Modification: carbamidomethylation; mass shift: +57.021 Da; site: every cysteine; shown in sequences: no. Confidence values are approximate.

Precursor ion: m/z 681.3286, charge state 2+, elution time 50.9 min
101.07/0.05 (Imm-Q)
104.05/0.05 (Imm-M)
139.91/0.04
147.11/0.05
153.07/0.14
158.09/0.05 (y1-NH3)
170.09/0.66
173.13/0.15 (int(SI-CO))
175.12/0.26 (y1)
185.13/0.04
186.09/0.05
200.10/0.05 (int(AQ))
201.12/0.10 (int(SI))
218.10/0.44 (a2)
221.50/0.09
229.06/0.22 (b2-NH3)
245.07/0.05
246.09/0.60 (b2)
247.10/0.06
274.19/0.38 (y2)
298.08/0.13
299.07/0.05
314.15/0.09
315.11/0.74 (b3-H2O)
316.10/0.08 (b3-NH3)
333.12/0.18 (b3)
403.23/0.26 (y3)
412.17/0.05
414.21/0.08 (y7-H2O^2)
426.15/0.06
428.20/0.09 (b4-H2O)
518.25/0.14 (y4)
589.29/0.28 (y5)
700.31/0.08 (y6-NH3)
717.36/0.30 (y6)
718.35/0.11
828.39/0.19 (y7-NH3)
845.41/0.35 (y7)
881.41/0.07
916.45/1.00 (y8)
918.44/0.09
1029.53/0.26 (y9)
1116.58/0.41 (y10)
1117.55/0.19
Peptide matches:
- NMSIAQQADEVR	almost certain
Elemental formula: C54H92N18O21S; Calculated monoisotopic mass: 1360.6405 Da; Backbone bonds with an ion: 10 of 11; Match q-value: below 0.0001; Source protein: Inosine-5'-monophosphate dehydrogenase (guaB, A0A0H2ZNT2)

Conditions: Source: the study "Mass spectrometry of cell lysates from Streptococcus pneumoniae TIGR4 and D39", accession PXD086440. The study covers Streptococcus pneumoniae TIGR4 and Streptococcus pneumoniae D39. The protease here was trypsin. Acquisition instrument: Q Exactive HF.